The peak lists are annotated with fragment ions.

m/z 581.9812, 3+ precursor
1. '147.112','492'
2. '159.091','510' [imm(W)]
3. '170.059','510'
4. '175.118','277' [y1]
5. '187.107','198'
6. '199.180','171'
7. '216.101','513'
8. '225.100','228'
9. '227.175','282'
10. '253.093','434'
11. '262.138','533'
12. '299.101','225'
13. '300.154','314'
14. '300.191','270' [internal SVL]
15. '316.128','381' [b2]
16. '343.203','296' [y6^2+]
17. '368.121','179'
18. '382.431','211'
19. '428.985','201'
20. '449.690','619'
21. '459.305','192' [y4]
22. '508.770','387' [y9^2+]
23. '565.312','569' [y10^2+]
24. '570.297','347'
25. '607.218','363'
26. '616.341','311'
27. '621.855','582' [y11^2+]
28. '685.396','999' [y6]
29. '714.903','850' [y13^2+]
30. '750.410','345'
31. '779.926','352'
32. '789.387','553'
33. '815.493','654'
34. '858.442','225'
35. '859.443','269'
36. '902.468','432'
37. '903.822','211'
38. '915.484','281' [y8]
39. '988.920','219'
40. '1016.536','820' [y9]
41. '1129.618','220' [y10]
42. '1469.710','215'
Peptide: WESVLLTETPEKVGR
Probability: 0.99
Mods: none
Formula: C78H126N20O25
Theoretical neutral mass: 1742.9203 Da
Error: +0.8 ppm
Intensity explained: 41%
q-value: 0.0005
Source protein: Galactofuranosyltransferase GlfT2 (glfT2, A0R628)
Residues: 632-646
Stretches of unproven order: W1-E2, S3-V4, E8-T9, P10-E11, K12-G14

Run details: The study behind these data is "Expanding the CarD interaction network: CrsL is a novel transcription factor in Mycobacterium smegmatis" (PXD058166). Species: Mycolicibacterium smegmatis. Sample details: material: cells; genotype: CarD-FLAG; treatment: anhydrotetracycline induction; dose: 1 ng/mL anhydrotetracycline; time: stationary phase (24 h); medium: Middlebrook 7H9 with 0.2% glycerol and 0.05% Tween 80; extract: anti-FLAG immunoprecipitation eluate. The digest was prepared with trypsin. The mass spectrometer used was Orbitrap Fusion Lumos, with HCD as the fragmentation method.